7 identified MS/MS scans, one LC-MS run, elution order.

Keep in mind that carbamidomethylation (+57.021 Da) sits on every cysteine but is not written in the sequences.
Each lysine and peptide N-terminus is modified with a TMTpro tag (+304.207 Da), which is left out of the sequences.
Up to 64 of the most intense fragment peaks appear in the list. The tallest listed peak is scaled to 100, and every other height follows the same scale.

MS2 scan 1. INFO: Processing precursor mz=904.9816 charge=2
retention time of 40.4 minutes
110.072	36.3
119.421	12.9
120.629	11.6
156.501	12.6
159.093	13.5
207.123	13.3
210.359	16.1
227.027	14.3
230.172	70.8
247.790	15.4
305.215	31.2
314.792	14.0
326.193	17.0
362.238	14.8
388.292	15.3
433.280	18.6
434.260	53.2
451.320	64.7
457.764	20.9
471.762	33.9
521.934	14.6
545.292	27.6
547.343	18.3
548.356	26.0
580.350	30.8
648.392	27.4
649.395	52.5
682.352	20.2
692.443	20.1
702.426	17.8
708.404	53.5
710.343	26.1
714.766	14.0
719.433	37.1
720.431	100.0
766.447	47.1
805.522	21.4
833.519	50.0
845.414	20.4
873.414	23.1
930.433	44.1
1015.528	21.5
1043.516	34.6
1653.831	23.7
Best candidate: GSTCYGLWEK, almost certain
Modified residues: only the fixed ones | Theoretical neutral mass: 1807.9424 Da
Fragment matches:
110.072	36.3 = unknown
119.421	12.9 = unknown
120.629	11.6 = unknown
156.501	12.6 = unknown
159.093	13.5 = W immonium
207.123	13.3 = unknown
210.359	16.1 = unknown
227.027	14.3 = unknown
230.172	70.8 = unknown
247.790	15.4 = unknown
305.215	31.2 = intact tag
314.792	14.0 = unknown
326.193	17.0 = unknown
362.238	14.8 = b1
388.292	15.3 = unknown
433.280	18.6 = unknown
434.260	53.2 = unknown
451.320	64.7 = y1
457.764	20.9 = unknown
471.762	33.9 = unknown
521.934	14.6 = unknown
545.292	27.6 = unknown
547.343	18.3 = unknown
548.356	26.0 = unknown
580.350	30.8 = unknown
648.392	27.4 = unknown
649.395	52.5 = unknown
682.352	20.2 = a4
692.443	20.1 = unknown
702.426	17.8 = unknown
708.404	53.5 = unknown
710.343	26.1 = b4
714.766	14.0 = unknown
719.433	37.1 = unknown
720.431	100.0 = unknown
766.447	47.1 = y3
805.522	21.4 = unknown
833.519	50.0 = unknown
845.414	20.4 = a5
873.414	23.1 = b5
930.433	44.1 = b6
1015.528	21.5 = a7
1043.516	34.6 = b7
1653.831	23.7 = unknown

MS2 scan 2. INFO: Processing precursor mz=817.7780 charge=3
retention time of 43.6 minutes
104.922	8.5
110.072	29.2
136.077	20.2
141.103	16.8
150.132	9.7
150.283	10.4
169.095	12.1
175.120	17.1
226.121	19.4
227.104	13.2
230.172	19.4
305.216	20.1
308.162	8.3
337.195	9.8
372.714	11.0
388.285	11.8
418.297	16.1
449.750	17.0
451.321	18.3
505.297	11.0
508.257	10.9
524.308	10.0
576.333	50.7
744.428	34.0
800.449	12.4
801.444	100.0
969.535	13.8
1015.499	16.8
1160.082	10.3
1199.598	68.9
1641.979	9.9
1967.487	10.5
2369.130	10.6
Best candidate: AEAPAGPALGLPSPEVESGLER, highly likely
Modified residues: only the fixed ones | Theoretical neutral mass: 2450.2978 Da
Fragment matches:
104.922	8.5 = unknown
110.072	29.2 = unknown
136.077	20.2 = unknown
141.103	16.8 = unknown
150.132	9.7 = unknown
150.283	10.4 = unknown
169.095	12.1 = unknown
175.120	17.1 = y1
226.121	19.4 = PAG internal
227.104	13.2 = PE internal
230.172	19.4 = unknown
305.216	20.1 = intact tag
308.162	8.3 = unknown
337.195	9.8 = unknown
372.714	11.0 = unknown
388.285	11.8 = unknown
418.297	16.1 = unknown
449.750	17.0 = unknown
451.321	18.3 = unknown
505.297	11.0 = b2
508.257	10.9 = y9++
524.308	10.0 = unknown
576.333	50.7 = b3
744.428	34.0 = b5
800.449	12.4 = unknown
801.444	100.0 = b6
969.535	13.8 = b8
1015.499	16.8 = y9
1160.082	10.3 = unknown
1199.598	68.9 = y11
1641.979	9.9 = unknown
1967.487	10.5 = unknown
2369.130	10.6 = unknown

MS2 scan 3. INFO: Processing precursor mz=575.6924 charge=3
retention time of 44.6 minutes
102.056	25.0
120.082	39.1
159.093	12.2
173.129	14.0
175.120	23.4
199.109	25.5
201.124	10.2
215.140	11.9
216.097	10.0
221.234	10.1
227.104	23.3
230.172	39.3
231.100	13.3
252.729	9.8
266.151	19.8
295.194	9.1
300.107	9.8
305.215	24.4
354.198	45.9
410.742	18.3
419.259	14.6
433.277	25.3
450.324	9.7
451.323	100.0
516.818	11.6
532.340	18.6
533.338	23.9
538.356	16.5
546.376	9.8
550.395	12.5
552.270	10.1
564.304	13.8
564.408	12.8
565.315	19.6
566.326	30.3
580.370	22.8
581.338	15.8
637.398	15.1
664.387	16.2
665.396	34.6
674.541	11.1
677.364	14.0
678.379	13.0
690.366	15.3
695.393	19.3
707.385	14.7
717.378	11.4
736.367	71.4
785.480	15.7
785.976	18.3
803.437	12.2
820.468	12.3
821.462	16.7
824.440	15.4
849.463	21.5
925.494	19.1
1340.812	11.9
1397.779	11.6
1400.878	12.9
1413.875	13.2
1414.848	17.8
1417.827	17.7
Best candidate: RMDLVLELK, almost certain
Modified residues: only the fixed ones | Theoretical neutral mass: 1724.0516 Da
Fragment matches:
102.056	25.0 = E immonium
120.082	39.1 = unknown
159.093	12.2 = unknown
173.129	14.0 = unknown
175.120	23.4 = unknown
199.109	25.5 = unknown
201.124	10.2 = unknown
215.140	11.9 = unknown
216.097	10.0 = unknown
221.234	10.1 = unknown
227.104	23.3 = unknown
230.172	39.3 = unknown
231.100	13.3 = unknown
252.729	9.8 = unknown
266.151	19.8 = unknown
295.194	9.1 = unknown
300.107	9.8 = unknown
305.215	24.4 = intact tag
354.198	45.9 = b3++
410.742	18.3 = b4++
419.259	14.6 = unknown
433.277	25.3 = unknown
450.324	9.7 = unknown
451.323	100.0 = y1
516.818	11.6 = b6++
532.340	18.6 = unknown
533.338	23.9 = unknown
538.356	16.5 = unknown
546.376	9.8 = unknown
550.395	12.5 = unknown
552.270	10.1 = unknown
564.304	13.8 = unknown
564.408	12.8 = y2
565.315	19.6 = unknown
566.326	30.3 = unknown
580.370	22.8 = unknown
581.338	15.8 = b7++
637.398	15.1 = unknown
664.387	16.2 = unknown
665.396	34.6 = unknown
674.541	11.1 = unknown
677.364	14.0 = unknown
678.379	13.0 = unknown
690.366	15.3 = b3-NH3
695.393	19.3 = unknown
707.385	14.7 = b3
717.378	11.4 = unknown
736.367	71.4 = unknown
785.480	15.7 = unknown
785.976	18.3 = unknown
803.437	12.2 = b4-NH3
820.468	12.3 = b4
821.462	16.7 = unknown
824.440	15.4 = unknown
849.463	21.5 = unknown
925.494	19.1 = unknown
1340.812	11.9 = unknown
1397.779	11.6 = unknown
1400.878	12.9 = unknown
1413.875	13.2 = unknown
1414.848	17.8 = unknown
1417.827	17.7 = unknown

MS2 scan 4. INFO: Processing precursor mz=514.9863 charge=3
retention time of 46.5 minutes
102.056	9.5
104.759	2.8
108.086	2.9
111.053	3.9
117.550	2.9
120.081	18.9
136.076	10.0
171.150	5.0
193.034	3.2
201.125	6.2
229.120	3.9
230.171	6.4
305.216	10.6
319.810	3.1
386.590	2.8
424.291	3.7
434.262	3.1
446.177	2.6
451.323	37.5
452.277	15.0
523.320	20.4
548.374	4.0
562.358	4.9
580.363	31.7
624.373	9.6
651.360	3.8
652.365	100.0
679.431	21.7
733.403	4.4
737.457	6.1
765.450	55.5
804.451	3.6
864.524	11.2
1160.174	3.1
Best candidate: FAELVVEK, almost certain
Modified residues: only the fixed ones | Theoretical neutral mass: 1541.9314 Da
Fragment matches:
102.056	9.5 = E immonium
104.759	2.8 = unknown
108.086	2.9 = unknown
111.053	3.9 = unknown
117.550	2.9 = unknown
120.081	18.9 = F immonium
136.076	10.0 = unknown
171.150	5.0 = unknown
193.034	3.2 = unknown
201.125	6.2 = VE-CO internal
229.120	3.9 = VE internal
230.171	6.4 = unknown
305.216	10.6 = intact tag
319.810	3.1 = unknown
386.590	2.8 = unknown
424.291	3.7 = a1
434.262	3.1 = unknown
446.177	2.6 = unknown
451.323	37.5 = y1
452.277	15.0 = b1
523.320	20.4 = b2
548.374	4.0 = unknown
562.358	4.9 = y2-H2O
580.363	31.7 = y2
624.373	9.6 = a3
651.360	3.8 = unknown
652.365	100.0 = b3
679.431	21.7 = y3
733.403	4.4 = unknown
737.457	6.1 = a4
765.450	55.5 = b4
804.451	3.6 = unknown
864.524	11.2 = b5
1160.174	3.1 = unknown

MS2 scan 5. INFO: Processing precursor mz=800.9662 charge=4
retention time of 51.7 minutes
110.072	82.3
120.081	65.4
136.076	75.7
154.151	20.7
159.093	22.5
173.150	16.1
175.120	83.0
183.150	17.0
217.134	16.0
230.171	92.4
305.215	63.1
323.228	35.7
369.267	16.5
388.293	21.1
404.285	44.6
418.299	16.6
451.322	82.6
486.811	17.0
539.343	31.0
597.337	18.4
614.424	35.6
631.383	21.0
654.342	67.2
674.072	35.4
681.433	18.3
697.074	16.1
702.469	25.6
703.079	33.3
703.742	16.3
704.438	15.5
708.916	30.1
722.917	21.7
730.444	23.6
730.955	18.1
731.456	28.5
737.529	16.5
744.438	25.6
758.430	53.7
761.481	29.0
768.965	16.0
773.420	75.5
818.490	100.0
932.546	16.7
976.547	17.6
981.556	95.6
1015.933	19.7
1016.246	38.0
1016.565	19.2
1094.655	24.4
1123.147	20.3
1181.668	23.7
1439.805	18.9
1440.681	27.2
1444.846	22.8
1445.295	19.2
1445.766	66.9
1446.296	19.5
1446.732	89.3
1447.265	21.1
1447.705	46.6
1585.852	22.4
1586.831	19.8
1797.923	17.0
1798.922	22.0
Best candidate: KSFKPDFGAESIYGGFLLGVR, almost certain
Modified residues: only the fixed ones | Theoretical neutral mass: 3199.8215 Da
Fragment matches:
110.072	82.3 = unknown
120.081	65.4 = F immonium
136.076	75.7 = Y immonium
154.151	20.7 = unknown
159.093	22.5 = unknown
173.150	16.1 = unknown
175.120	83.0 = y1
183.150	17.0 = unknown
217.134	16.0 = unknown
230.171	92.4 = unknown
305.215	63.1 = intact tag
323.228	35.7 = unknown
369.267	16.5 = b1++
388.293	21.1 = unknown
404.285	44.6 = unknown
418.299	16.6 = unknown
451.322	82.6 = unknown
486.811	17.0 = unknown
539.343	31.0 = b6+++
597.337	18.4 = unknown
614.424	35.6 = unknown
631.383	21.0 = unknown
654.342	67.2 = unknown
674.072	35.4 = b10+++
681.433	18.3 = unknown
697.074	16.1 = unknown
702.469	25.6 = b4++
703.079	33.3 = b11+++
703.742	16.3 = unknown
704.438	15.5 = y6
708.916	30.1 = unknown
722.917	21.7 = unknown
730.444	23.6 = unknown
730.955	18.1 = unknown
731.456	28.5 = unknown
737.529	16.5 = b1
744.438	25.6 = y7-NH3
758.430	53.7 = unknown
761.481	29.0 = y7
768.965	16.0 = unknown
773.420	75.5 = unknown
818.490	100.0 = y8
932.546	16.7 = unknown
976.547	17.6 = b19+++
981.556	95.6 = y9
1015.933	19.7 = unknown
1016.246	38.0 = unknown
1016.565	19.2 = unknown
1094.655	24.4 = y10
1123.147	20.3 = unknown
1181.668	23.7 = y11
1439.805	18.9 = unknown
1440.681	27.2 = unknown
1444.846	22.8 = unknown
1445.295	19.2 = unknown
1445.766	66.9 = unknown
1446.296	19.5 = unknown
1446.732	89.3 = unknown
1447.265	21.1 = unknown
1447.705	46.6 = unknown
1585.852	22.4 = y15
1586.831	19.8 = unknown
1797.923	17.0 = y17
1798.922	22.0 = y17 iso1

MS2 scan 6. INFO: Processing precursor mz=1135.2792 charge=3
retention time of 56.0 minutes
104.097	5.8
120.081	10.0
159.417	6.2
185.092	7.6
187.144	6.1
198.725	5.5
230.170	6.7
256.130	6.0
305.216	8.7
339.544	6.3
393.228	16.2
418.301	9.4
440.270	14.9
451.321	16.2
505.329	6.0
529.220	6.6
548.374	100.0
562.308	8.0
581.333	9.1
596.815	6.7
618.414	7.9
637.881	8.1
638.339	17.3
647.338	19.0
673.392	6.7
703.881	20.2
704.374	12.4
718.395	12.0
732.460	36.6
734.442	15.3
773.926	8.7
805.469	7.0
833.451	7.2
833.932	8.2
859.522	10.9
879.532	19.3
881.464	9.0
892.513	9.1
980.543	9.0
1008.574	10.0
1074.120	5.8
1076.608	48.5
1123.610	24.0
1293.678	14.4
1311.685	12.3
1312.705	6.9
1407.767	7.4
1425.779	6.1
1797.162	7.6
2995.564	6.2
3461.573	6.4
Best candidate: LSLNFEDSTLSTATTLESIPSSAGEPK, almost certain
Modified residues: only the fixed ones | Theoretical neutral mass: 3402.7903 Da
Fragment matches:
104.097	5.8 = unknown
120.081	10.0 = F immonium
159.417	6.2 = unknown
185.092	7.6 = PS internal
187.144	6.1 = unknown
198.725	5.5 = unknown
230.170	6.7 = unknown
256.130	6.0 = unknown
305.216	8.7 = intact tag
339.544	6.3 = unknown
393.228	16.2 = unknown
418.301	9.4 = b1
440.270	14.9 = unknown
451.321	16.2 = y1
505.329	6.0 = b2
529.220	6.6 = unknown
548.374	100.0 = y2
562.308	8.0 = unknown
581.333	9.1 = unknown
596.815	6.7 = unknown
618.414	7.9 = b3
637.881	8.1 = unknown
638.339	17.3 = unknown
647.338	19.0 = unknown
673.392	6.7 = unknown
703.881	20.2 = unknown
704.374	12.4 = unknown
718.395	12.0 = unknown
732.460	36.6 = b4
734.442	15.3 = y4
773.926	8.7 = unknown
805.469	7.0 = y5
833.451	7.2 = unknown
833.932	8.2 = unknown
859.522	10.9 = unknown
879.532	19.3 = b5
881.464	9.0 = unknown
892.513	9.1 = y6
980.543	9.0 = unknown
1008.574	10.0 = b6
1074.120	5.8 = unknown
1076.608	48.5 = y8
1123.610	24.0 = b7
1293.678	14.4 = b9-H2O
1311.685	12.3 = b9
1312.705	6.9 = unknown
1407.767	7.4 = unknown
1425.779	6.1 = unknown
1797.162	7.6 = unknown
2995.564	6.2 = unknown
3461.573	6.4 = unknown

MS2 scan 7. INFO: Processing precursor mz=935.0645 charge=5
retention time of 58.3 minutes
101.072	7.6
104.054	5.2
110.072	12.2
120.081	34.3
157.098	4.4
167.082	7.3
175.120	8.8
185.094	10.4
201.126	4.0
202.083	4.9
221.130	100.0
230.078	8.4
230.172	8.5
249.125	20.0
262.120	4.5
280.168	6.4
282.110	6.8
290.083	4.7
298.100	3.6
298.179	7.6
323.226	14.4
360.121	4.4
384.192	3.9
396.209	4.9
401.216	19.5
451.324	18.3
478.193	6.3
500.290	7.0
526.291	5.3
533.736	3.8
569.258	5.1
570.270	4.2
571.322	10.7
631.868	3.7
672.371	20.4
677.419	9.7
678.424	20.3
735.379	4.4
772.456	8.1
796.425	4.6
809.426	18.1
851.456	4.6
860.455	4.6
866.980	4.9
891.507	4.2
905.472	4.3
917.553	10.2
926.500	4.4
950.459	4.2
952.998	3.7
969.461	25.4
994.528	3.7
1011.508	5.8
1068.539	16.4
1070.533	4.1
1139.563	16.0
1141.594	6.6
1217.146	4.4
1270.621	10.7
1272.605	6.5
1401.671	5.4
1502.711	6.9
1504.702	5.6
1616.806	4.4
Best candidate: TFNDPSLLDNLQNNHPTAPIICEFLTMMAVCHTAVPER, highly likely
Modified residues: only the fixed ones | Theoretical neutral mass: 4670.2715 Da
Fragment matches:
101.072	7.6 = Q immonium
104.054	5.2 = M immonium
110.072	12.2 = H immonium
120.081	34.3 = F immonium
157.098	4.4 = unknown
167.082	7.3 = unknown
175.120	8.8 = y1
185.094	10.4 = unknown
201.126	4.0 = unknown
202.083	4.9 = unknown
221.130	100.0 = unknown
230.078	8.4 = unknown
230.172	8.5 = unknown
249.125	20.0 = unknown
262.120	4.5 = unknown
280.168	6.4 = PSL-H2O internal
282.110	6.8 = unknown
290.083	4.7 = unknown
298.100	3.6 = unknown
298.179	7.6 = PSL internal
323.226	14.4 = unknown
360.121	4.4 = unknown
384.192	3.9 = y3-NH3
396.209	4.9 = y7-H2O++
401.216	19.5 = y3
451.324	18.3 = unknown
478.193	6.3 = unknown
500.290	7.0 = y4
526.291	5.3 = PSLLD internal
533.736	3.8 = unknown
569.258	5.1 = unknown
570.270	4.2 = unknown
571.322	10.7 = y5
631.868	3.7 = unknown
672.371	20.4 = y6
677.419	9.7 = unknown
678.424	20.3 = unknown
735.379	4.4 = unknown
772.456	8.1 = unknown
796.425	4.6 = unknown
809.426	18.1 = y7
851.456	4.6 = unknown
860.455	4.6 = unknown
866.980	4.9 = unknown
891.507	4.2 = unknown
905.472	4.3 = unknown
917.553	10.2 = unknown
926.500	4.4 = unknown
950.459	4.2 = unknown
952.998	3.7 = unknown
969.461	25.4 = y8
994.528	3.7 = unknown
1011.508	5.8 = unknown
1068.539	16.4 = y9
1070.533	4.1 = unknown
1139.563	16.0 = y10
1141.594	6.6 = unknown
1217.146	4.4 = unknown
1270.621	10.7 = y11
1272.605	6.5 = unknown
1401.671	5.4 = y12
1502.711	6.9 = y13
1504.702	5.6 = unknown
1616.806	4.4 = y28-H2O++

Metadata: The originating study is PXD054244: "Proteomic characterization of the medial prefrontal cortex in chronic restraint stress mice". Material from Mus musculus was analysed. The digesting enzyme was trypsin. The measurements were made on Orbitrap Fusion Lumos.